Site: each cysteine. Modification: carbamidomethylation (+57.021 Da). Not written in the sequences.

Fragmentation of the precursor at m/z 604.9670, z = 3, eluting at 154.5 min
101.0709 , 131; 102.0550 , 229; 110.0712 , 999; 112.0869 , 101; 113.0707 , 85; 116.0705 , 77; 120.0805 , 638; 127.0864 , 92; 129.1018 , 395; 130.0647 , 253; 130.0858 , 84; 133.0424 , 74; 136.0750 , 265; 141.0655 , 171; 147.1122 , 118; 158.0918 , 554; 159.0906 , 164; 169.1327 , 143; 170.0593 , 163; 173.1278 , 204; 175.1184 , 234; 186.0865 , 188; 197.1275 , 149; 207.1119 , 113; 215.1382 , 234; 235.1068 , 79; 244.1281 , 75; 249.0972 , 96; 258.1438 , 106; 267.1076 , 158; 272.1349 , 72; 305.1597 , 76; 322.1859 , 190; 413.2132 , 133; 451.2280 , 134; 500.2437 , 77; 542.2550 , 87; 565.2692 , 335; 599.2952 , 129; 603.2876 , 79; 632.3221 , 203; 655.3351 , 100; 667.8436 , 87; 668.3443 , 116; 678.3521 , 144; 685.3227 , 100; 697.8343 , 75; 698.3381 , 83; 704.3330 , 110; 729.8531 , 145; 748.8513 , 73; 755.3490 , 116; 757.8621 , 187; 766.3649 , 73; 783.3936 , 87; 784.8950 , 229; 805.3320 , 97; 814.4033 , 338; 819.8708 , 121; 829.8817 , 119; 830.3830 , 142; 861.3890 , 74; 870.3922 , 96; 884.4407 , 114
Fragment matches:
m/z 147.1122: y1
m/z 413.2132: y3
m/z 207.1119: y3 2+
m/z 542.2550: y4
m/z 655.3351: y5
m/z 783.3936: y6
m/z 884.4407: y7
m/z 757.8621: y12 2+
m/z 814.4033: y13 2+
m/z 186.0865: b2
m/z 685.3227: b6
m/z 129.1018: y1-H2O
m/z 130.0858: y1-NH3
m/z 258.1438: y2-H2O
m/z 766.3649: y6-NH3
m/z 748.8513: y12-H2O 2+
m/z 158.0918: a2
m/z 599.2952: prec-NH3 3+
m/z 500.2437: int IDRD
m/z 101.0709: Q immonium
m/z 102.0550: E immonium
m/z 110.0712: H immonium
m/z 112.0869: R-NH3 immonium
m/z 120.0805: F immonium
Peptide: NAIDRDPFTQLEHEK [almost certain, 99%]
Molecular formula: C78H121N23O27
Precursor error: -0.6 ppm
Share of listed intensity explained: 48%
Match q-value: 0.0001
Protein's organism: Brugia malayi
Stretches of unproven order: N1-A2, D4-D6, P7-F8, H13-E14

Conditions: This one is from Brugia malayi. Recorded for this sample: material: whole worms; time: adult male; treatment: PNGase F deglycosylation in 18O water; extract: total tryptic peptides (no enrichment). enzyme=trypsin. Analysis was carried out on Q Exactive.